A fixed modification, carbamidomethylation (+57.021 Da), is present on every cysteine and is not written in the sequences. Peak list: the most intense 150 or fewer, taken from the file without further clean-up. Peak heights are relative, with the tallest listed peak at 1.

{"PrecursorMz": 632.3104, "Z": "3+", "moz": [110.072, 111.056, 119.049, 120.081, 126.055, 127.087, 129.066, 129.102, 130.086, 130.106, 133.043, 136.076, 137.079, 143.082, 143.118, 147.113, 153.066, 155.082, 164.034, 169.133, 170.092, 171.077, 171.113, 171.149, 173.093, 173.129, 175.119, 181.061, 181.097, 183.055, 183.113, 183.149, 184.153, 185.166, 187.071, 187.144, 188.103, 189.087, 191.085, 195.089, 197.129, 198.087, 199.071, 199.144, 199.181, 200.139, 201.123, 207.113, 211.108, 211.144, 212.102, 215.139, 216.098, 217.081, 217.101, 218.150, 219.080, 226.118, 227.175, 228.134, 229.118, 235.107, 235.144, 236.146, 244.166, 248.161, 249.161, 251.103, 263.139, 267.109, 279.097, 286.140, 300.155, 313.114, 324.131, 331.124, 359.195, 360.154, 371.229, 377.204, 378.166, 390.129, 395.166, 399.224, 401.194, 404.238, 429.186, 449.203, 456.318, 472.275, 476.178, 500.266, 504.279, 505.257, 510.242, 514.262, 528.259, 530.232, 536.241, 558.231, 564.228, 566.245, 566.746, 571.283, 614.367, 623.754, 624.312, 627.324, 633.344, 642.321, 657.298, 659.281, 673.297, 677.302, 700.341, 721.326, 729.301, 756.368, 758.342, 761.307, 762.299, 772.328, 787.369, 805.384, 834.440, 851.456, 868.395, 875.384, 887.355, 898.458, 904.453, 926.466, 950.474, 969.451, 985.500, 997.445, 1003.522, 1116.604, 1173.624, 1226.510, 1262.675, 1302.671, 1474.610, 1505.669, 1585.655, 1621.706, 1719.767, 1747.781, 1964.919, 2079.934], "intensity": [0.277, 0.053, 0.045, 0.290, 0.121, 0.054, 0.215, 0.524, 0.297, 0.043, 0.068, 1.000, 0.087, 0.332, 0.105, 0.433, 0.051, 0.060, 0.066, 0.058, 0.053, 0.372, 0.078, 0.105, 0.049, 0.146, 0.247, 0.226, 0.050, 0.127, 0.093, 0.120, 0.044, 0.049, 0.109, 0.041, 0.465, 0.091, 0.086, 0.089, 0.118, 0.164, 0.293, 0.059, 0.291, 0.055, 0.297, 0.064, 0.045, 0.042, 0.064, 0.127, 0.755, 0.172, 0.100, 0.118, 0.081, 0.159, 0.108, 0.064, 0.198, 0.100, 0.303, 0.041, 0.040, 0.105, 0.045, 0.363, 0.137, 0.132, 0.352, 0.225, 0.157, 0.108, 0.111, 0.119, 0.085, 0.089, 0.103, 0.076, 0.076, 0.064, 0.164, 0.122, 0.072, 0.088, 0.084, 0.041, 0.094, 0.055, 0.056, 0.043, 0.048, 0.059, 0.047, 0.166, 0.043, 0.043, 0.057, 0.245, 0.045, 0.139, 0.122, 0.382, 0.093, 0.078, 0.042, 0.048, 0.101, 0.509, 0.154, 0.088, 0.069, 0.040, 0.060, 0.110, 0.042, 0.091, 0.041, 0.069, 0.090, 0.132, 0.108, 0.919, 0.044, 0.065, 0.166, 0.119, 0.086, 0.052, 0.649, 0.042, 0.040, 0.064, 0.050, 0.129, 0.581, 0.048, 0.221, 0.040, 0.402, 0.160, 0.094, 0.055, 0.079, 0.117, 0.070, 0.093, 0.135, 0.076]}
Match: NTDYVEGIVVYAGHETK
Probability: 99%
Not ruled out: none
Modified residues: none | Chemical formula: C84H127N21O29 | Mass error: -0.8 ppm | Cleavages seen: 14 of 16 | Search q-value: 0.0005 | Neutral mass: 1893.909 Da | Residues whose order the peaks leave open: N1-T2, Y4-V5
Peak assignments: 110.072 = imm(H), 129.066 = internal-AG, 129.102 = y1-H2O, 130.086 = y1-NH3, 130.106 = y1-H2O isotope, 136.076 = imm(Y), 137.079 = imm(Y) isotope, 143.118 = internal-GI-CO, 147.113 = y1, 171.113 = internal-GI, 171.149 = internal-VV-CO, 187.071 = internal-EG, 188.103 = a2, 189.087 = internal-TD-CO, 195.089 = internal-GH, 198.087 = b2-H2O, 199.071 = b2-NH3, 199.144 = internal-VV, 201.123 = internal-VE-CO, 207.113 = internal-YA-CO, 211.108 = internal-VE-H2O, 216.098 = b2, 217.081 = internal-TD, 217.101 = b2 isotope, 229.118 = internal-VE, 235.107 = internal-YA, 235.144 = internal-YV-CO, 236.146 = internal-YV-CO isotope, 248.161 = y2, 251.103 = internal-DY-CO, 263.139 = internal-YV, 267.109 = internal-HE, 279.097 = internal-DY, 286.140 = internal-VEG, 300.155 = internal-EGI, 313.114 = b3-H2O, 324.131 = internal-GHE, 331.124 = b3, 359.195 = y3-H2O, 377.204 = y3, 378.166 = internal-DYV, 395.166 = internal-AGHE, 399.224 = internal-VEGI, 429.186 = internal-YAGH, 449.203 = internal-YVEG, 476.178 = b4-H2O, 514.262 = y4, 571.283 = y5, 624.312 = y6-H2O, 642.321 = y6, 761.307 = b7-H2O, 762.299 = b7-NH3, 787.369 = y7-H2O, 805.384 = y7, 875.384 = b8-NH3, 904.453 = y8, 1003.522 = y9, 1116.604 = y10, 1173.624 = y11, 1302.671 = y12

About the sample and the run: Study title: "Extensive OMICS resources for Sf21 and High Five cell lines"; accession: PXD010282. Species listed for the study: Spodoptera frugiperda and Trichoplusia ni. The sample: strain: Sf21; material: cells; extract: tryptic peptides, high pH reversed-phase prefractionated; method: MaxQuant Andromeda peak list, HCD FTMS. Cleavage enzyme: trypsin. Multiply charged fragments may be listed at their singly charged m/z, since the data were charge-deconvoluted.